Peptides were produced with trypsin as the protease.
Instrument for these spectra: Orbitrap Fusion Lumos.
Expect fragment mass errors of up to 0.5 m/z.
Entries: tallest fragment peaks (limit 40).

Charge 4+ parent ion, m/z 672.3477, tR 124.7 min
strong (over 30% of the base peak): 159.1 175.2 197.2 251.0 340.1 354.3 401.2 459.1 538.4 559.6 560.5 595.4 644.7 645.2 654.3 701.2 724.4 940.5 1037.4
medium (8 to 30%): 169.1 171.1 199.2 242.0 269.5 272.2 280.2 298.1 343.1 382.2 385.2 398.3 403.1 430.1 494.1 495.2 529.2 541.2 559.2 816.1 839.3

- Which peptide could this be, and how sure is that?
  MAHQHDRLEAVIFTPTDWHLLR
Posterior probability: 0.99

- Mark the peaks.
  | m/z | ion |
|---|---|
| 159.1 | imm W |
| 175.2 | y1 |
| 340.1 | b3 |
| 401.2 | y3 |
| 495.2 | b8++ |
| 538.4 | y4 |
| 595.4 | b10++ |
| 645.2 | b11++ |
| 701.2 | b12++ |
| 724.4 | y5 |
| 940.5 | y7 |
| 1037.4 | y8 |

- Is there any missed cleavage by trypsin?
  Missed cleavage count: 1; located after R7.

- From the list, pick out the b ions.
  b3, b8, b10, b11 and b12.

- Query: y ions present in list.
  y1, y3, y4, y5, y7 and y8.